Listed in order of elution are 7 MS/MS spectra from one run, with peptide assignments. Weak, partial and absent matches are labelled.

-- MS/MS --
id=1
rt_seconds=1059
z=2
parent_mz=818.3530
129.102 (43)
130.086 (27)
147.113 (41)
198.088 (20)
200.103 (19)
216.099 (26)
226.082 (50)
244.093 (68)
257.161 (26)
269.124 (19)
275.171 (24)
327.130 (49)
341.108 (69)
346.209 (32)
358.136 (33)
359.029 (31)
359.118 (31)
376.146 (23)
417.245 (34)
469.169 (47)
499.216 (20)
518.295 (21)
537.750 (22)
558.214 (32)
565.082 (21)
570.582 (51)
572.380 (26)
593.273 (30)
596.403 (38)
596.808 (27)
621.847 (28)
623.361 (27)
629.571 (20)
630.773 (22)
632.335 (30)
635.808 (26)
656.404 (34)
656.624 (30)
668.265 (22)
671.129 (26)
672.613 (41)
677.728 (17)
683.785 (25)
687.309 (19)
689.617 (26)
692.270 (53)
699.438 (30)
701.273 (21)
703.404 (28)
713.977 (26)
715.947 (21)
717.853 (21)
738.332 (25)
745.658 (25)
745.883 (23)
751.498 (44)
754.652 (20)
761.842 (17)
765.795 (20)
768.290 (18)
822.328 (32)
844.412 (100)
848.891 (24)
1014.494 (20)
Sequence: [Formyl]-NTDQASM[Oxidation]PDNTAAQK
Reliability: 90%
Labelled peaks: 844.41 = y8 | 341.11 = b3-H2O | 244.09 = b2 | 226.08 = b2-H2O | 327.13 = int. PDN | 469.17 = b4-H2O | 129.10 = y1-H2O | 147.11 = y1 | 417.25 = y4 | 346.21 = y3 | 558.21 = b5 | 359.12 = b3 | 632.34 = y6 | 130.09 = y1-NH3 | 216.10 = a2 | 257.16 = y2-H2O | 738.33 = y14-H2O++ | 275.17 = y2 | 630.77 = y12-NH3++ | 518.30 = y5 | 499.22 = int. PDNTA

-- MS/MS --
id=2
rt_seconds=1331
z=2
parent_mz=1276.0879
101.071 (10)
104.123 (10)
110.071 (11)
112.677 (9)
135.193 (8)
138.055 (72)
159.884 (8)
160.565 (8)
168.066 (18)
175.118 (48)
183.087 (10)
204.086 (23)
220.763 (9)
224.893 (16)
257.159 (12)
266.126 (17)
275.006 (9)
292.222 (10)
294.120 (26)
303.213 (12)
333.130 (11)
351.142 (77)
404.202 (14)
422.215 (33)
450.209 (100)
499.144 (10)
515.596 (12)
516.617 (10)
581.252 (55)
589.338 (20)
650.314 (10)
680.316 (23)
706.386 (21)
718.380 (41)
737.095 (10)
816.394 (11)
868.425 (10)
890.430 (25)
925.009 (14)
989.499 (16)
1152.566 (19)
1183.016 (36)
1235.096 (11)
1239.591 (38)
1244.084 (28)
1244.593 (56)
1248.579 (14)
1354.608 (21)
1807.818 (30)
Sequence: [Formyl]-HQGVMVGM[Oxidation]GQKDSYVGDEAQSKR
Reliability: 90%
Labelled peaks: 450.21 = b4 | 351.14 = b3 | 1244.59 = p-CH4SO++ isotope | 581.25 = b5 | 175.12 = y1 | 718.38 = y6 | 1239.59 = y11 | 422.22 = a4 | 1244.08 = p-CH4SO++ | 294.12 = b2 | 890.43 = y8 | 680.32 = b6 | 1354.61 = y12 | 589.34 = y5 | 1152.57 = y10 | 266.13 = a2 | 989.50 = y9 | 1248.58 = b12-CH4SO | 303.21 = y2 | 257.16 = int. QK | 333.13 = b3-H2O | 816.39 = y7-NH3 | 110.07 = immonium H | 101.07 = immonium Q

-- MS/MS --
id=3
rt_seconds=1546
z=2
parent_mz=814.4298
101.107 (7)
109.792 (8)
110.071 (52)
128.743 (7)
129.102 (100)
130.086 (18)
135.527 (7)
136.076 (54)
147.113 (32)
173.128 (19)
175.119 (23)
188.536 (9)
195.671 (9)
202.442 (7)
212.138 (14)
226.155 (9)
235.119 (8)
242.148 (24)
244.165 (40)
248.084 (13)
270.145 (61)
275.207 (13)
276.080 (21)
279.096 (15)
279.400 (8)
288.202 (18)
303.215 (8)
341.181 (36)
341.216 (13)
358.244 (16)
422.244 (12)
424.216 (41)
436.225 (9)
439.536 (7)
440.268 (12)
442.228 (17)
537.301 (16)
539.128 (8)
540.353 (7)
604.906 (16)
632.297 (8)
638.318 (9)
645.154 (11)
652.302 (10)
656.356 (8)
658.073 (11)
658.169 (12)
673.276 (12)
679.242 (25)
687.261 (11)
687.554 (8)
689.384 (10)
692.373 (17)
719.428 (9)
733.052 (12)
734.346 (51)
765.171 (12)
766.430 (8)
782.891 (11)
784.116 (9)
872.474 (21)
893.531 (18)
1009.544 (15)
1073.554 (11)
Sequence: [Formyl]-QIATLHAQVTDM[Oxidation]KK
Reliability: 90%
Labelled peaks: 129.10 = y1-H2O | 270.15 = b2 | 110.07 = immonium H | 424.22 = b4-H2O | 341.18 = b3 | 147.11 = y1 | 242.15 = a2 | 130.09 = y1-NH3 | 442.23 = b4 | 692.37 = b6 | 537.30 = b5-H2O | 358.24 = y3-CH4SO | 1009.54 = y9-CH4SO | 275.21 = y2 | 422.24 = y3 | 638.32 = y5 | 101.11 = immonium K

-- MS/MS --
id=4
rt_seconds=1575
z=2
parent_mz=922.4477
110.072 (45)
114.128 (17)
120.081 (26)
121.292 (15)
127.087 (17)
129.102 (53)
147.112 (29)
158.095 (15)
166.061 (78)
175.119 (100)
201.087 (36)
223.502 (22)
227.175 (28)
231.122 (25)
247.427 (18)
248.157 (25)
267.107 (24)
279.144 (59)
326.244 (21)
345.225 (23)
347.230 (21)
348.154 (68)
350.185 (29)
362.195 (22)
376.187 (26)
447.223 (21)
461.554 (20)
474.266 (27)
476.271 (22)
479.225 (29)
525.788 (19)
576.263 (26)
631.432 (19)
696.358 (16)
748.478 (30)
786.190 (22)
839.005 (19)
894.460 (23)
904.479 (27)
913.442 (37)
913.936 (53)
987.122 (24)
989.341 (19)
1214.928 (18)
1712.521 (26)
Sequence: [Formyl]-HIAEEADRKYEEVAR
Reliability: 85%
Labelled peaks: 175.12 = y1 | 166.06 = b1 | 279.14 = b2 | 913.94 = p-NH3++ | 110.07 = immonium H | 913.44 = p-H2O++ | 479.23 = b4 | 350.19 = b3 | 474.27 = y4 | 345.23 = y3 | 894.46 = y7 | 525.79 = y8++ | 158.10 = y1-NH3

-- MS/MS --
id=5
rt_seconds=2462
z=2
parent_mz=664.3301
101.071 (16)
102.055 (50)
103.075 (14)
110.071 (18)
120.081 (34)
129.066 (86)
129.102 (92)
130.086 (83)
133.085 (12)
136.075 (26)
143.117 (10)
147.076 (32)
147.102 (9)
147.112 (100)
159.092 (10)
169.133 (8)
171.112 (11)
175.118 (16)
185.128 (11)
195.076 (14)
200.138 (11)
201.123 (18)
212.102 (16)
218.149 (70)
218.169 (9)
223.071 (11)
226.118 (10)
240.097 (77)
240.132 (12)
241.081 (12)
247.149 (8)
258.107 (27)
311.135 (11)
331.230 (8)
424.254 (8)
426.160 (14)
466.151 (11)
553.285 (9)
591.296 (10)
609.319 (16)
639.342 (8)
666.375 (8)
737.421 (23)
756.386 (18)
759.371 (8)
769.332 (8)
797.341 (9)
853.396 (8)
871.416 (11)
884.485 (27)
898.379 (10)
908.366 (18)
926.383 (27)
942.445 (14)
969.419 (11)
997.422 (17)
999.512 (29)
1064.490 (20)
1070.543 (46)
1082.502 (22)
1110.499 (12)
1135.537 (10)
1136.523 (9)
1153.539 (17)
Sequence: EQADFAIEALAK + a sodium ion in place of a proton (+21.982 Da) (site open)
Reliability: 45%
Other possibilities: EQADFALEALAK with a sodium ion in place of a proton (+21.982 Da) (unlocalised) (45%)
The sequence fits with Ile and with Leu.
Labelled peaks (top candidate): 147.11 = y1 | 129.10 = y1-H2O | 130.09 = y1-NH3 | 240.10 = b2-H2O | 218.15 = y2 | 102.06 = a1 | 1070.54 = y10 | 120.08 = immonium F | 999.51 = y9 | 258.11 = b2 | 926.38 = b8 | 884.49 = y8 | 737.42 = y7 | 1082.50 = a10 | 908.37 = b8-H2O | 201.12 = y2-NH3 | 997.42 = b9 | 101.07 = immonium Q | 426.16 = b4-H2O | 241.08 = b2-NH3 | 1110.50 = b10 | 200.14 = y2-H2O | 969.42 = a9 | 311.14 = b3-H2O | 185.13 = int. AI | 591.30 = y11-NH3++ | 553.29 = y5 | 666.38 = y6 | 331.23 = y3

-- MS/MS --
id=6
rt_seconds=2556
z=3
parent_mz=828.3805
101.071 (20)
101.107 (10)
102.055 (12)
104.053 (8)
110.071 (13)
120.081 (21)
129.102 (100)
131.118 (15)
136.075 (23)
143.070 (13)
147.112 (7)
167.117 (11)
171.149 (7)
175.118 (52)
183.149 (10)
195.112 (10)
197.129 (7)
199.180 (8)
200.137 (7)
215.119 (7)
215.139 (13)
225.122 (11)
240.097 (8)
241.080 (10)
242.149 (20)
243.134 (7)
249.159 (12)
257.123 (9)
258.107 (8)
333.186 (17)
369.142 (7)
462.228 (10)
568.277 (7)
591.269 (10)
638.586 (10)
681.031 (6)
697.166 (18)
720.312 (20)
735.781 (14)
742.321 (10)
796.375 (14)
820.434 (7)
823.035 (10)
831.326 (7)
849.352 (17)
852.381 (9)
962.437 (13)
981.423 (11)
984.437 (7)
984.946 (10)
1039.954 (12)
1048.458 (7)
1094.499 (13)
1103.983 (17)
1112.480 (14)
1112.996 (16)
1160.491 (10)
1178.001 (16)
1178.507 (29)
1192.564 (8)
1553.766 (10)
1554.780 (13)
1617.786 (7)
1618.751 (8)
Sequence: KMQQNIQELEEQLEEEESAR with a sodium ion in place of a proton (+21.982 Da) (unlocalised)
Reliability: 90%
Labelled peaks: 175.12 = y1 | 101.07 = immonium Q | 720.31 = y6 | 849.35 = y7 | 333.19 = y3 | 1103.98 = y18-NH3++ | 962.44 = y8 | 102.06 = immonium E | 1039.95 = y17-NH3++ | 742.32 = y12++ | 462.23 = y4 | 984.95 = y16++ isotope | 101.11 = a1 | 591.27 = y5 | 104.05 = immonium M | 1048.46 = y17++ | 984.44 = y16++

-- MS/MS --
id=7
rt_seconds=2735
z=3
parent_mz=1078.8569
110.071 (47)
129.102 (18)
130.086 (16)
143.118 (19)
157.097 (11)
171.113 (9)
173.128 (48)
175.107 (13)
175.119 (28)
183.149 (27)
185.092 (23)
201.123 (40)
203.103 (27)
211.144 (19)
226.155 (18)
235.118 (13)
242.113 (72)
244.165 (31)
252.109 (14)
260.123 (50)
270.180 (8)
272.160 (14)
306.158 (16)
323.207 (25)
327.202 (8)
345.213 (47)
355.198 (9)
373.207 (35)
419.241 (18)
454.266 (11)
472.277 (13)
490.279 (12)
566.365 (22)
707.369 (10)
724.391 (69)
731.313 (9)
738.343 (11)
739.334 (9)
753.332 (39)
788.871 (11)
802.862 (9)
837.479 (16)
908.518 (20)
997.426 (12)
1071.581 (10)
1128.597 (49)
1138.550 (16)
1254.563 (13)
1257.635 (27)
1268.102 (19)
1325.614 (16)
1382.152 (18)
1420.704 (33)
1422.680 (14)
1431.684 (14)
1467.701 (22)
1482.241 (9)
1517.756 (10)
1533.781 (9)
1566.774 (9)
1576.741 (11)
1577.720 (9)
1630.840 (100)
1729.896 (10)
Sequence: TTGIVLDSGDGVTHNVPIYEGYALPHAIMR with a calcium ion in place of two protons (+37.947 Da) (unlocalised)
Reliability: 90%
Labelled peaks: 1630.84 = y14 | 242.11 = b3-H2O | 724.39 = y6 | 260.12 = b3 | 1128.60 = y10 | 173.13 = int. VT-CO | 345.21 = a4 | 110.07 = immonium H | 201.12 = int. VT | 753.33 = b15++ | 373.21 = b4 | 1420.70 = y12 | 175.12 = y1 | 1257.64 = y11 | 203.10 = b2 | 183.15 = int. PI-CO | 185.09 = b2-H2O | 908.52 = y8 | 143.12 = int. GI-CO | 1268.10 = y23++ | 211.14 = int. PI | 129.10 = int. GV-CO | 1382.15 = y25++ | 419.24 = y3 | 1325.61 = y24++ | 837.48 = y7 | 306.16 = y2 | 272.16 = int. TGI | 1422.68 = y26-H2O++ | 1431.68 = y26++ | 252.11 = int. HN | 1254.56 = b13 | 235.12 = int. PH | 472.28 = b5 | 175.11 = a2 | 490.28 = y4 | 997.43 = b10 | 157.10 = int. GV | 454.27 = b5-H2O | 707.37 = y6-NH3 | 1071.58 = y9 | 1729.90 = y15 | 171.11 = int. GI | 1533.78 = y13 | 355.20 = b4-H2O | 802.86 = b16++ | 270.18 = int. GIV

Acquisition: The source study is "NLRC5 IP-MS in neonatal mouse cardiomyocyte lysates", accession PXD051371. The origin of the sample is Mus musculus. Neonatal mouse cardiomyocyte lysates were immunoprecipitated with an anti-NLRC5 antibody or control IgG to identify NLRC5-interacting proteins. Runs appear to come from two cell conditions, likely a negative control and NLRC5 overexpression. The sample was digested using trypsin. Data were collected with HCD fragmentation on Q Exactive HF.